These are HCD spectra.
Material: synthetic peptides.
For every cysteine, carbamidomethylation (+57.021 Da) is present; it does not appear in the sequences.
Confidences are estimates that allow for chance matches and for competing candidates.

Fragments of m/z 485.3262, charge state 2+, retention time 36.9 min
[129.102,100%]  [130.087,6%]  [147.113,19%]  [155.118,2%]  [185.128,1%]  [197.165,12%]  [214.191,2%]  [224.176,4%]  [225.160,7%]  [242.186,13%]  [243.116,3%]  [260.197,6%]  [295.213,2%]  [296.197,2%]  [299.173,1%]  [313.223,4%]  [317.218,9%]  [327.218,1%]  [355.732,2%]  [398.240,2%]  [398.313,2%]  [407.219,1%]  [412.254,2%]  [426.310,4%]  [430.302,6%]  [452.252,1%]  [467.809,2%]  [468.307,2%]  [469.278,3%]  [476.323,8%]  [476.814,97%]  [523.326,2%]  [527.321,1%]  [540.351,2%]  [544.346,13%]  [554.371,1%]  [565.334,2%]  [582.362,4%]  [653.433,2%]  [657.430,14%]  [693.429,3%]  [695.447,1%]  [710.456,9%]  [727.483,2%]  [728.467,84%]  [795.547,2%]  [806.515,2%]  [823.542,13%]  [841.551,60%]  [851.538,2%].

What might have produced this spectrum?
KLAINLGLK
Confidence: high
Could also be: none

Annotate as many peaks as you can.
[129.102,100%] [y1-H2O]  [130.087,6%] [y1-NH3]  [147.113,19%] [y1]  [155.118,2%] [none]  [185.128,1%] [LA internal]  [197.165,12%] [none]  [214.191,2%] [a2]  [224.176,4%] [b2-H2O]  [225.160,7%] [b2-NH3]  [242.186,13%] [b2]  [243.116,3%] [none]  [260.197,6%] [y2]  [295.213,2%] [b3-H2O]  [296.197,2%] [b3-NH3]  [299.173,1%] [AIN internal]  [313.223,4%] [b3]  [317.218,9%] [y3]  [327.218,1%] [b6^2]  [355.732,2%] [b7^2]  [398.240,2%] [INLG internal]  [398.313,2%] [a4]  [407.219,1%] [none]  [412.254,2%] [LAIN internal]  [426.310,4%] [b4]  [430.302,6%] [y4]  [452.252,1%] [none]  [467.809,2%] [none]  [468.307,2%] [none]  [469.278,3%] [none]  [476.323,8%] [p-H2O^2]  [476.814,97%] [p-NH3^2]  [523.326,2%] [b5-NH3]  [527.321,1%] [y5-NH3]  [540.351,2%] [b5]  [544.346,13%] [y5]  [554.371,1%] [none]  [565.334,2%] [none]  [582.362,4%] [none]  [653.433,2%] [b6]  [657.430,14%] [y6]  [693.429,3%] [b7-NH3]  [695.447,1%] [none]  [710.456,9%] [b7]  [727.483,2%] [none]  [728.467,84%] [y7]  [795.547,2%] [a8]  [806.515,2%] [b8-NH3]  [823.542,13%] [b8]  [841.551,60%] [y8]  [851.538,2%] [none].

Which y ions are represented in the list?
y1, y2, y3, y4, y5, y6, y7 and y8.

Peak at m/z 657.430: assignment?
m/z 657.430, ion y6, the last 6 residues (INLGLK), charge 1+.